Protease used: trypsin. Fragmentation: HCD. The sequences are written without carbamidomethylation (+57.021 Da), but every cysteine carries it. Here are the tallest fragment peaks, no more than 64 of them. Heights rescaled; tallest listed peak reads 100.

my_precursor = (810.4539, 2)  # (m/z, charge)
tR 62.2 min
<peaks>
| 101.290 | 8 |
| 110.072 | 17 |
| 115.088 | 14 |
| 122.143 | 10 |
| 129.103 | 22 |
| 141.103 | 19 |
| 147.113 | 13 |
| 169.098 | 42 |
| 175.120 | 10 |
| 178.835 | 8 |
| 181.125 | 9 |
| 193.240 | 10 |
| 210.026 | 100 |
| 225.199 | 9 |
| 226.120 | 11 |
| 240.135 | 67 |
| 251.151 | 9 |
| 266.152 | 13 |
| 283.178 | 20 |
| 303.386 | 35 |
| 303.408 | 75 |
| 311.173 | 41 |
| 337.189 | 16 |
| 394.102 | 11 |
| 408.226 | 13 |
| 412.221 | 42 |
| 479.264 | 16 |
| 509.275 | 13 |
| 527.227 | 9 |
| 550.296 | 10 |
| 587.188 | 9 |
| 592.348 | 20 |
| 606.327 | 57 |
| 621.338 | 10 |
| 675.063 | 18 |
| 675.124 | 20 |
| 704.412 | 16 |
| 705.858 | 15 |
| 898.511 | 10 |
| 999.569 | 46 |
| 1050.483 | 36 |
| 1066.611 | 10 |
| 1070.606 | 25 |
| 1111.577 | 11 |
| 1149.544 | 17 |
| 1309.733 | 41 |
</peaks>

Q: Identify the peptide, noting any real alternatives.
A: AAPAPAAAPKPAPPPPAAG
Estimated probability: 0.98
Runners-up: none found

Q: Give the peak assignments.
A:
| m/z | ion |
|---|---|
| 115.09 | a2+ |
| 240.14 | b3+ |
| 266.15 | internal PAP |
| 283.18 | a4+ |
| 311.17 | b4+ |
| 337.19 | internal APAP |
| 408.23 | b5+ |
| 412.22 | y5+ |
| 479.26 | b6+ |
| 509.28 | y6+ |
| 550.30 | b7+ |
| 606.33 | y7+ |
| 621.34 | b8+ |
| 999.57 | y11+ |
| 1070.61 | y12+ |
| 1309.73 | y15+ |

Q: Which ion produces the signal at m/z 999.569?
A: m/z 999.569 is assigned as y11+, that is, the last 11 residues (PKPAPPPPAAG), charge 1+.

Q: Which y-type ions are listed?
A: y5, y6, y7, y11, y12 and y15.

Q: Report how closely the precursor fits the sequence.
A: Taking 810.4488 as the calculated m/z, the error equals +6.2 ppm.